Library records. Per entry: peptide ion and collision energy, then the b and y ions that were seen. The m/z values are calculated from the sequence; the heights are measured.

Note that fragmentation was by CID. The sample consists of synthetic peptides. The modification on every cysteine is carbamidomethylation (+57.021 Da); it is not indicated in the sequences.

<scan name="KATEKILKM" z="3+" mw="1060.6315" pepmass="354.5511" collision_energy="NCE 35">
<mz_values>150.058 151.097 196.122 200.139 215.618 252.664 278.153 301.187 316.712 336.208 381.233 391.237 392.750 430.230 431.757 467.276 504.321 558.325 632.416 671.409 761.459 784.493</mz_values>
<intensity_values>22 2 1 2 1 83 12 3 20 24 1 56 14 14 21 100 34 20 2 1 1 5</intensity_values>
<ion>"y1" "b3(2+)" "y3(2+)" "b2" "b4(2+)" "y4(2+)" "y2" "b3" "y5(2+)" "b6(2+)" "y6(2+)" "y3" "b7(2+)" "b4" "y7(2+)" "y8(2+)" "y4" "b5" "y5" "b6" "y6" "b7"</ion>
</scan>

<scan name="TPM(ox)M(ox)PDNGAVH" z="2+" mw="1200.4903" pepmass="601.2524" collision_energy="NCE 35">
<mz_values>199.108 255.145 326.182 346.143 355.167 383.204 428.685 493.179 497.247 502.202 550.729 612.274 705.258 709.326 819.301 856.362 876.323 947.360 1003.397 1046.428 1100.450</mz_values>
<intensity_values>2 4 4 3 6 7 3 50 32 97 59 2 20 100 2 22 1 2 9 37 1</intensity_values>
<ion>"b2" "y2" "y3" "b3" "y7(2+)" "y4" "y8(2+)" "b4" "y5" "y9(2+)" "y10(2+)" "y6" "b6" "y7" "b7" "y8" "b8" "b9" "y9" "b10" "y10"</ion>
</scan>

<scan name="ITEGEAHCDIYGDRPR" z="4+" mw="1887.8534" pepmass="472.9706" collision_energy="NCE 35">
<mz_values>136.589 143.429 175.119 215.139 255.133 272.154 272.172 292.828 300.664 344.182 369.674 382.196 384.514 401.203 428.273 430.200 438.738 449.690 453.879 496.251 496.893 507.203 530.246 539.904 543.300 563.745 572.255 576.267 600.321 601.283 644.796 645.277 680.315 744.836 763.385 773.347 809.352 876.469 1359.622</mz_values>
<intensity_values>1 2 2 100 1 1 1 1 1 4 4 4 1 4 3 8 38 3 74 4 7 2 5 1 1 1 2 25 2 21 14 14 12 3 1 25 1 1 1</intensity_values>
<ion>"y2(2+)" "y3(3+)" "y1" "b2" "y6(3+)" "y4(2+)" "y2" "y7(3+)" "y5(2+)" "b3" "b7(2+)" "y6(2+)" "y9(3+)" "b4" "y3" "y10(3+)" "y7(2+)" "b8(2+)" "y11(3+)" "y8(2+)" "y12(3+)" "b9(2+)" "b5" "b14(3+)" "y4" "b10(2+)" "b15(3+)" "y9(2+)" "y5" "b6" "y10(2+)" "b11(2+)" "y11(2+)" "y12(2+)" "y6" "y13(2+)" "b14(2+)" "y7" "y11"</ion>
</scan>

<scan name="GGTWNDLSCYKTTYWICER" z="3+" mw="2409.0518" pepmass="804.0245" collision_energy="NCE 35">
<mz_values>289.142 304.162 382.181 402.177 463.713 464.192 516.220 564.761 577.276 628.808 631.247 641.780 692.304 710.340 742.827 744.331 763.356 790.355 831.363 833.871 890.413 917.399 926.419 973.941 991.394 1027.467 1053.956 1097.988 1118.477 1128.514 1148.512 1154.457 1256.609 1282.552 1383.600 1484.647 1647.711 1833.790</mz_values>
<intensity_values>1 4 7 3 6 42 6 2 57 30 9 2 3 17 10 13 98 24 4 100 41 16 76 10 4 16 3 54 7 25 1 4 2 3 1 5 1 1</intensity_values>
<ion>"y4(2+)" "y2" "y5(2+)" "b4" "y6(2+)" "y3" "b5" "y8(2+)" "y4" "y9(2+)" "b6" "b11(2+)" "b12(2+)" "y10(2+)" "b13(2+)" "b7" "y5" "y11(2+)" "b8" "y12(2+)" "y13(2+)" "b15(2+)" "y6" "b16(2+)" "b9" "y7" "b17(2+)" "y16(2+)" "b18(2+)" "y8" "y17(2+)" "b10" "y9" "b11" "b12" "b13" "b14" "b15"</ion>
</scan>

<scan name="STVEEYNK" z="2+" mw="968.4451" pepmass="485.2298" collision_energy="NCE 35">
<mz_values>147.113 189.087 261.156 277.134 288.155 391.190 417.198 424.219 441.714 546.241 553.262 682.304 709.304 781.373 823.347 882.420</mz_values>
<intensity_values>2 21 5 1 5 26 8 10 4 9 19 71 5 100 5 1</intensity_values>
<ion>"y1" "b2" "y2" "y4(2+)" "b3" "y6(2+)" "b4" "y3" "y7(2+)" "b5" "y4" "y5" "b6" "y6" "b7" "y7"</ion>
</scan>

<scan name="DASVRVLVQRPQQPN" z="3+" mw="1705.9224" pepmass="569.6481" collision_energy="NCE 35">
<mz_values>187.071 230.114 265.140 274.103 314.674 358.172 370.196 371.216 373.172 420.751 434.225 483.759 484.780 486.231 529.273 540.301 562.830 583.283 611.357 628.341 667.886 675.386 717.420 739.415 741.425 760.936 787.942 796.455 840.494 867.443 966.512 968.552 1124.653 1349.765</mz_values>
<intensity_values>1 10 1 1 1 1 1 1 1 2 1 1 2 1 1 1 3 2 1 1 1 4 1 100 2 6 1 1 1 1 1 1 1 1</intensity_values>
<ion>"b2" "y2" "b5(2+)" "b3" "b6(2+)" "y3" "y6(2+)" "b7(2+)" "b4" "b8(2+)" "y7(2+)" "y8(2+)" "b9(2+)" "y4" "b5" "y9(2+)" "b10(2+)" "y5" "b11(2+)" "b6" "y11(2+)" "b12(2+)" "y12(2+)" "b13(2+)" "b7" "y13(2+)" "b14(2+)" "y14(2+)" "b8" "y7" "y8" "b9" "b10" "b12"</ion>
</scan>

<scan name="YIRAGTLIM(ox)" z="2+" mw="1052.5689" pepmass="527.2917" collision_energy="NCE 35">
<mz_values>166.053 277.155 279.137 281.161 331.685 388.227 389.218 392.221 433.256 444.769 445.760 493.269 504.293 550.291 561.314 621.328 662.362 775.446 777.429 888.530</mz_values>
<intensity_values>27 7 26 1 1 2 1 6 16 4 2 3 4 2 4 12 10 41 32 100</intensity_values>
<ion>"y1" "b2" "y2" "b5(2+)" "b6(2+)" "b7(2+)" "y7(2+)" "y3" "b3" "b8(2+)" "y8(2+)" "y4" "b4" "y5" "b5" "y6" "b6" "b7" "y7" "b8"</ion>
</scan>

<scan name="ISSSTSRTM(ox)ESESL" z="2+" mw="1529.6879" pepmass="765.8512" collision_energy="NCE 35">
<mz_values>219.134 288.155 348.177 360.188 375.187 435.209 484.229 484.721 528.237 548.751 563.267 564.251 592.267 622.277 656.788 665.793 700.304 709.309 711.287 719.368 812.334 820.416 967.451 968.435 1055.467 1096.494 1156.515 1183.526 1243.547 1312.568 1330.579 1399.601 1417.611</mz_values>
<intensity_values>4 1 3 1 2 5 1 1 2 6 1 5 9 2 98 24 100 24 5 25 13 7 18 15 17 37 14 18 7 23 7 1 2</intensity_values>
<ion>"y2" "b3" "y3" "b7(2+)" "b4" "y4" "b9(2+)" "y8(2+)" "y9(2+)" "b10(2+)" "b6" "y5" "b11(2+)" "y11(2+)" "b12(2+)" "y12(2+)" "b13(2+)" "y13(2+)" "y6" "b7" "y7" "b8" "b9" "y8" "y9" "b10" "y10" "b11" "y11" "b12" "y12" "b13" "y13"</ion>
</scan>

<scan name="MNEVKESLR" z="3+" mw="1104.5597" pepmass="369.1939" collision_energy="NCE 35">
<mz_values>175.119 188.121 246.091 252.642 288.203 301.652 316.690 375.133 375.235 466.231 474.202 504.278 602.297 632.373 731.339 731.441 818.371 860.484</mz_values>
<intensity_values>20 2 46 5 11 4 51 62 62 2 14 100 2 13 10 10 1 1</intensity_values>
<ion>"y1" "y3(2+)" "b2" "y4(2+)" "y2" "b5(2+)" "y5(2+)" "b3" "y3" "b8(2+)" "b4" "y4" "b5" "y5" "b6" "y6" "b7" "y7"</ion>
</scan>

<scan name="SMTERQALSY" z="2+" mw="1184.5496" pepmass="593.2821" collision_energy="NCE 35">
<mz_values>182.081 219.080 269.113 303.139 320.127 367.169 369.201 382.197 402.687 433.722 449.170 453.234 459.229 484.246 502.745 549.766 581.293 605.271 733.330 737.394 804.367 866.437 917.451 967.484 1004.483 1098.525</mz_values>
<intensity_values>10 2 59 1 1 1 1 8 1 1 1 2 8 6 44 1 3 5 6 3 22 3 100 12 17 1</intensity_values>
<ion>"y1" "b2" "y2" "b5(2+)" "b3" "b6(2+)" "y6(2+)" "y3" "b7(2+)" "y7(2+)" "b4" "y4" "b8(2+)" "y8(2+)" "b9(2+)" "y9(2+)" "y5" "b5" "b6" "y6" "b7" "y7" "b8" "y8" "b9" "y9"</ion>
</scan>

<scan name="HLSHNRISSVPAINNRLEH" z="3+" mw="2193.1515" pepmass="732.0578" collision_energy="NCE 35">
<mz_values>238.124 251.150 285.119 295.146 334.677 338.182 373.196 391.699 398.203 429.738 448.241 473.254 475.241 483.759 516.770 532.286 554.305 566.305 581.820 589.284 614.831 625.336 650.349 668.347 706.891 725.394 745.385 763.913 782.390 803.445 820.934 858.469 860.466 895.474 898.985 928.996 945.501 955.527 966.512 972.512 1020.048 1029.054 1032.533 1063.564 1131.602 1162.633 1228.655 1249.665 1299.692 1336.697 1412.776 1449.781 1526.819</mz_values>
<intensity_values>1 10 1 1 1 1 1 1 1 1 2 2 1 2 10 31 1 33 2 1 3 1 18 4 5 1 3 1 10 2 1 1 7 9 3 15 1 8 8 100 57 17 1 44 21 1 1 1 1 1 1 1 1</intensity_values>
<ion>"b4(2+)" "b2" "y2" "b5(2+)" "y5(2+)" "b3" "b6(2+)" "y6(2+)" "y3" "b7(2+)" "y7(2+)" "b8(2+)" "b4" "y8(2+)" "b9(2+)" "y9(2+)" "y4" "b10(2+)" "y10(2+)" "b5" "b11(2+)" "y11(2+)" "b12(2+)" "y5" "b13(2+)" "y13(2+)" "b6" "b14(2+)" "y6" "y14(2+)" "b15(2+)" "b7" "y15(2+)" "y7" "b16(2+)" "y16(2+)" "b8" "b17(2+)" "y8" "y17(2+)" "b18(2+)" "y18(2+)" "b9" "y9" "b10" "y10" "b11" "y11" "b12" "y12" "b13" "y13" "b14"</ion>
</scan>

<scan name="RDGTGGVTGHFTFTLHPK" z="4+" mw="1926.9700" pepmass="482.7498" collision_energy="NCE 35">
<mz_values>147.113 191.116 199.124 244.117 244.166 247.658 248.146 272.135 272.627 298.182 313.486 322.162 329.157 362.509 372.685 376.538 381.224 395.545 396.191 401.196 422.240 429.228 430.204 445.214 462.251 478.897 487.226 494.309 495.774 500.265 516.592 533.947 543.260 544.247 562.278 564.303 591.297 592.814 593.784 594.629 595.356 643.316 643.338 667.318 692.872 717.842 721.383 742.425 744.363 749.894 774.384 800.418 801.385 843.472 990.541</mz_values>
<intensity_values>1 1 2 6 6 1 1 4 4 3 7 4 1 2 9 1 5 2 2 2 2 18 10 4 8 1 3 8 3 6 1 1 3 32 9 6 2 21 19 4 12 100 100 11 7 2 6 3 1 5 1 1 1 1 1</intensity_values>
<ion>"y1" "y3(2+)" "y5(3+)" "b5(2+)" "y2" "y4(2+)" "y6(3+)" "b2" "b6(2+)" "y5(2+)" "b10(3+)" "b7(2+)" "b3" "b11(3+)" "b8(2+)" "y9(3+)" "y3" "y10(3+)" "b12(3+)" "b9(2+)" "y7(2+)" "y11(3+)" "b4" "b13(3+)" "y12(3+)" "b14(3+)" "b5" "y4" "y8(2+)" "y14(3+)" "b15(3+)" "y15(3+)" "b11(2+)" "b6" "b16(3+)" "y9(2+)" "y17(3+)" "y10(2+)" "b12(2+)" "b17(3+)" "y5" "b7" "y11(2+)" "b13(2+)" "y12(2+)" "b14(2+)" "y13(2+)" "y6" "b8" "y14(2+)" "b15(2+)" "y15(2+)" "b9" "y7" "y8"</ion>
</scan>

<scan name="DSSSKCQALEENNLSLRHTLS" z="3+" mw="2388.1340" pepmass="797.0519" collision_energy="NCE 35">
<mz_values>229.124 253.116 290.098 307.174 320.182 333.132 363.716 377.130 397.161 407.233 432.679 457.241 463.775 489.221 505.225 553.743 577.817 613.342 618.264 642.339 665.256 706.860 726.426 732.307 763.402 788.849 813.458 832.365 862.950 864.352 888.907 926.542 942.965 966.958 977.436 1007.013 1035.487 1040.585 1050.529 1086.011 1094.045 1106.478 1137.561 1142.553 1154.628 1235.521 1283.670 1349.564 1412.713 1463.607 1525.797 1576.691 1596.834 1663.723 1776.807</mz_values>
<intensity_values>1 2 16 1 3 2 2 6 5 8 6 12 8 6 7 12 18 45 10 31 24 26 43 61 54 33 100 6 17 29 4 41 96 38 40 37 61 21 32 19 13 22 9 4 17 16 13 2 7 2 1 1 1 1 1</intensity_values>
<ion>"y4(2+)" "b5(2+)" "b3" "y5(2+)" "y3" "b6(2+)" "y6(2+)" "b4" "b7(2+)" "y7(2+)" "b8(2+)" "y4" "y8(2+)" "b9(2+)" "b5" "b10(2+)" "y10(2+)" "y5" "b11(2+)" "y11(2+)" "b6" "y12(2+)" "y6" "b13(2+)" "y13(2+)" "b14(2+)" "y7" "b15(2+)" "y15(2+)" "b8" "b16(2+)" "y8" "y16(2+)" "b17(2+)" "b9" "y17(2+)" "b18(2+)" "y9" "y18(2+)" "b19(2+)" "y19(2+)" "b10" "y20(2+)" "b20(2+)" "y10" "b11" "y11" "b12" "y12" "b13" "y13" "b14" "y14" "b15" "b16"</ion>
</scan>

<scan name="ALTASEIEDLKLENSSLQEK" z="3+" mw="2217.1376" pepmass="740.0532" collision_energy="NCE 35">
<mz_values>259.153 276.155 286.176 346.185 357.213 403.206 404.214 444.245 467.727 517.298 524.269 573.288 586.314 588.317 604.330 642.856 644.859 686.372 691.362 702.372 707.377 764.399 766.894 805.405 807.915 815.415 823.436 851.431 887.957 930.441 931.473 934.448 966.992 972.002 1017.516 1036.523 1043.526 1047.532 1171.620 1175.627 1284.705 1288.711 1403.738 1413.747</mz_values>
<intensity_values>1 1 2 1 1 1 1 1 1 1 2 2 1 7 3 2 7 3 3 6 4 1 13 8 1 2 19 1 16 1 55 4 26 1 100 1 2 4 1 1 1 1 1 1</intensity_values>
<ion>"y4(2+)" "y2" "b3" "y6(2+)" "b4" "y7(2+)" "y3" "b5" "y8(2+)" "y4" "y9(2+)" "b6" "b11(2+)" "y10(2+)" "y5" "b12(2+)" "y11(2+)" "b7" "y6" "y12(2+)" "b13(2+)" "b14(2+)" "y13(2+)" "y7" "b15(2+)" "b8" "y14(2+)" "b16(2+)" "y15(2+)" "b9" "y16(2+)" "y8" "y17(2+)" "b18(2+)" "y18(2+)" "b19(2+)" "b10" "y9" "b11" "y10" "b12" "y11" "y12" "b13"</ion>
</scan>